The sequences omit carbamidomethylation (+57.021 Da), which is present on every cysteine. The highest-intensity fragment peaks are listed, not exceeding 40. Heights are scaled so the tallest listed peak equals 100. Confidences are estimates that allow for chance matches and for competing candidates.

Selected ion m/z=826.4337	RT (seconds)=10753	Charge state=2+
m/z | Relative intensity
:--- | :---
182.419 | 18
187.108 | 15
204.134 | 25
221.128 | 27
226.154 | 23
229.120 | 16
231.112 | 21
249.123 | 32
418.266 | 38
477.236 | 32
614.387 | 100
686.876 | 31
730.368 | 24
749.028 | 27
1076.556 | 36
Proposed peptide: FTIDVSDLM[+15.9949]PVTLGK
Confidence in the match: 90%
Competing matches: none found
Molecular formula: C74H122N16O24S; Calculated mass: 1650.8539 Da; Share of listed intensity explained: 74%; Bond coverage: 6 of 14; Neutral mass: 1650.853 Da
Labelled peaks:
187.108  y2-NH3
204.134  y2
221.128  a2
229.120  ID internal
231.112  b2-H2O
249.123  b2
418.266  y4
477.236  b4
614.387  y6
1076.556  y10

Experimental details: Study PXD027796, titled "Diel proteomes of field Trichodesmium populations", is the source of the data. For digestion, trypsin was used. Analysis was carried out on Q Exactive HF.